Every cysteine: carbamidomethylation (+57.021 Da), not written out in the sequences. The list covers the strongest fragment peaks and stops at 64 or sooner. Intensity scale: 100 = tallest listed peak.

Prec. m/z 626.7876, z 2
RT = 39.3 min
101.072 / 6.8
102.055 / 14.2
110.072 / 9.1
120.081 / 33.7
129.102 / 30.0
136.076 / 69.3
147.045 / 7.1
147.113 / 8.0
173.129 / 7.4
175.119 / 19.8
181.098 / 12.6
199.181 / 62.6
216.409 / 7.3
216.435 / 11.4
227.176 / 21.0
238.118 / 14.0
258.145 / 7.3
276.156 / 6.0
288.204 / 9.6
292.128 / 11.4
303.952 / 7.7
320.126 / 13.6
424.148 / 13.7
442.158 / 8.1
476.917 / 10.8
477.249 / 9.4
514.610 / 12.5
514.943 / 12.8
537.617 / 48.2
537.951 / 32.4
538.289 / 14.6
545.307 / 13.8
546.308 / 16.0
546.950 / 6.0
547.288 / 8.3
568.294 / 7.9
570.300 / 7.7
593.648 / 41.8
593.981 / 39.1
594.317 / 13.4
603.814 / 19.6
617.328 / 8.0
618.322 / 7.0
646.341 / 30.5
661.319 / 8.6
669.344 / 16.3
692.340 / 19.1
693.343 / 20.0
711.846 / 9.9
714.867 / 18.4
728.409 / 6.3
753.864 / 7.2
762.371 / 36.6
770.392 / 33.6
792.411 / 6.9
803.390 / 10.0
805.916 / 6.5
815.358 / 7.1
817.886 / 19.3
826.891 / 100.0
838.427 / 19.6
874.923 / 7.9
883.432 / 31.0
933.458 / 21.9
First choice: N[Deamidated]GFYTTNAHAR (0.70)
Precursor neutral mass: 1251.561 Da
Fragment matches: 175.119 is y1; 568.294 is y5; 669.344 is y6; 770.392 is y7; 933.458 is y8; 320.126 is b3; 292.128 is a3; 110.072 is H immonium; 120.081 is F immonium; 136.076 is Y immonium

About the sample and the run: The biological source of the sample is Mus musculus. Sample details: genotype: wild type; health: healthy. Protease used: trypsin. Instrument = Q Exactive HF-X; fragmentation = HCD.